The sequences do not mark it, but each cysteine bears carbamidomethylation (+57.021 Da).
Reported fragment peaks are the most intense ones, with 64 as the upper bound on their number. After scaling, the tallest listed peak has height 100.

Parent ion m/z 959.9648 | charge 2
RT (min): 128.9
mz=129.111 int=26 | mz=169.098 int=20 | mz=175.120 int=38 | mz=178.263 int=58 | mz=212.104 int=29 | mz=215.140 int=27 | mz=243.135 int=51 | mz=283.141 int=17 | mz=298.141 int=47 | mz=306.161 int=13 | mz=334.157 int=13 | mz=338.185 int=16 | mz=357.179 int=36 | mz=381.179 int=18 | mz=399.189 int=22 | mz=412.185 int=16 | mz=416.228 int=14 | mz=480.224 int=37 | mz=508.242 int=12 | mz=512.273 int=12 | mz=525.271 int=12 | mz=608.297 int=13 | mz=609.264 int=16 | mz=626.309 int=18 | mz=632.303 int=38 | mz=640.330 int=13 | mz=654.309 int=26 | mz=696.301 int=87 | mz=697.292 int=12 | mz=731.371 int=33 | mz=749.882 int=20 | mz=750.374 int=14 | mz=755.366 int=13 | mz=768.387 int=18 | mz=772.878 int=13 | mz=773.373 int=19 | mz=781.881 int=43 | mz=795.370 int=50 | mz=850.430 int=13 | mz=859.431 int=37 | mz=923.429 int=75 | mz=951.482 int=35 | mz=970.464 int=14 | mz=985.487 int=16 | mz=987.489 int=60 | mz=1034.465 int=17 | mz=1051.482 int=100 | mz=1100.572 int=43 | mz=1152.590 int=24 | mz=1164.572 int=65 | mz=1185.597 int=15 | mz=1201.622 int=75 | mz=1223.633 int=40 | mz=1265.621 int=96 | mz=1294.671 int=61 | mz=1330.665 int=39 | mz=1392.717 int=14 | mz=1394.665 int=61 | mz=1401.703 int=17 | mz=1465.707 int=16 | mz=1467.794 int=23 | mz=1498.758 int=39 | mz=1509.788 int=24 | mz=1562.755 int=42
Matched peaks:
169.098,internal PA
175.120,y1
212.104,internal NP
215.140,a2
243.135,b2
283.141,internal NPA
298.141,internal PAE
357.179,b3
399.189,internal PAET
412.185,internal ENPA
416.228,y4-CH4SO
480.224,y4
508.242,b5-NH3
512.273,internal PAETL
525.271,b5
609.264,y5
632.303,y6-CH4SO
640.330,internal PAETLQ
654.309,b6
696.301,y6
731.371,y7-CH4SO
749.882,y14-CH4SO^2
755.366,b7
772.878,y14-H2O^2
773.373,y14-NH3^2
781.881,y14^2
795.370,y7
850.430,b8-H2O
859.431,y8-CH4SO
923.429,y8
987.489,y9-CH4SO
1034.465,y9-NH3
1051.482,y9
1100.572,y10-CH4SO
1164.572,y10
1201.622,y11-CH4SO
1223.633,b11
1265.621,y11
1330.665,y12-CH4SO
1394.665,y12
1401.703,y13-CH4SO
1465.707,y13
1498.758,y14-CH4SO
1562.755,y14
Likeliest peptide: LENPAETLQQVSESAM(+15.99)R
Match probability: 0.99
Monoisotopic mass: 1917.9102 Da
Error: +2.5 ppm
Explained intensity: 78%
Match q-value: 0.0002
Precursor neutral mass: 1917.915 Da
Residues whose order the peaks leave open: L1-E2, S14-M16

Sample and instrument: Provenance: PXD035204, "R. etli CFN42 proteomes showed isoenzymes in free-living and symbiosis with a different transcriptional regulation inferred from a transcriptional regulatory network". Origin (species): Rhizobium etli CFN 42. Sample conditions: strain: CFN42; material: bacteroids from root nodules; setting: symbiosis with Phaseolus vulgaris; time: 18 days post-inoculation. The protease here was trypsin. Fragment spectra were generated by HCD and measured on LTQ.